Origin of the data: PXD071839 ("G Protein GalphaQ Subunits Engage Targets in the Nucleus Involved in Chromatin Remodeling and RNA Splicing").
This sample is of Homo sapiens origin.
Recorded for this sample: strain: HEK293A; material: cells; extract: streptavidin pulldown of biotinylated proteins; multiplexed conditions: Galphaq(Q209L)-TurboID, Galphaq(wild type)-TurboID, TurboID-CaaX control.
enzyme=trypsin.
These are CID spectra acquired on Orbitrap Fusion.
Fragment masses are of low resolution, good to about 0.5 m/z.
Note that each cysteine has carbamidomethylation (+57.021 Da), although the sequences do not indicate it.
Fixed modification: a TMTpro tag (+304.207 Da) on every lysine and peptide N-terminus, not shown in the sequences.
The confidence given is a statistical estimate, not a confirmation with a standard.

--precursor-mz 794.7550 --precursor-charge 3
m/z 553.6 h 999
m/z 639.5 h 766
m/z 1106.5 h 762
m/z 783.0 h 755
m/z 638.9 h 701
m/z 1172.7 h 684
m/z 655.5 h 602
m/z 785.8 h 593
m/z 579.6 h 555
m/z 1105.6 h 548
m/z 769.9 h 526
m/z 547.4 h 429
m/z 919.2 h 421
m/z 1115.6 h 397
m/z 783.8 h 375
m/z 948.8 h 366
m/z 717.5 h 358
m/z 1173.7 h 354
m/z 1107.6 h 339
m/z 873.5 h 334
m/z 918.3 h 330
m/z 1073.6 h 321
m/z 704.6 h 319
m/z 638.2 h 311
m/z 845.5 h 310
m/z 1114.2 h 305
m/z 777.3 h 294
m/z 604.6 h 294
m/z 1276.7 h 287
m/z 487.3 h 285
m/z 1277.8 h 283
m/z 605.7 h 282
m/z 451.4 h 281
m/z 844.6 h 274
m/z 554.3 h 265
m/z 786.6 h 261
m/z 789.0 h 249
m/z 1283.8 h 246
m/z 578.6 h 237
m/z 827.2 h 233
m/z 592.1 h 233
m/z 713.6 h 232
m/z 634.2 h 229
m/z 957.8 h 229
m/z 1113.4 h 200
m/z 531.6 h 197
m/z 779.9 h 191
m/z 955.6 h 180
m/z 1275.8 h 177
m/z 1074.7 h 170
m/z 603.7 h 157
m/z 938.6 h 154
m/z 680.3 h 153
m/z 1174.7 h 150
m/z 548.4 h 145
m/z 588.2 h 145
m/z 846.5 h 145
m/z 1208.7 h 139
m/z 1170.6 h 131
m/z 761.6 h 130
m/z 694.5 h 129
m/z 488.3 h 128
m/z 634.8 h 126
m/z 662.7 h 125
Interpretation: LEPNSPMHGGTLLEDVVGGR
Estimated probability: 90%
PTMs: only the fixed ones
Elemental formula: C96[13C]7H169N27[15N]2O33S
Calculated monoisotopic mass: 2381.2334 Da
Cleavages seen: 7 of 19
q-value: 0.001
Organism: Homo sapiens
Order taken from the database: L1-E2, P3-S5, P6-M7, G10-T11, L12-D15, V16-R20
Fragment ions: y5 at 487.3 | y5 iso1 at 488.3 | b2 at 547.4 | b2 iso1 at 548.4 | y13^2+ at 655.5 | b11^2+ at 713.6 | parent-H2O^3+ at 789.0 | b5 at 845.5 | b5 iso1 at 846.5 | y18^2+ at 918.3 | b15^2+ at 948.8 | b7 at 1073.6 | b7 iso1 at 1074.7 | y11 at 1115.6 | y12 at 1172.7 | y12 iso1 at 1173.7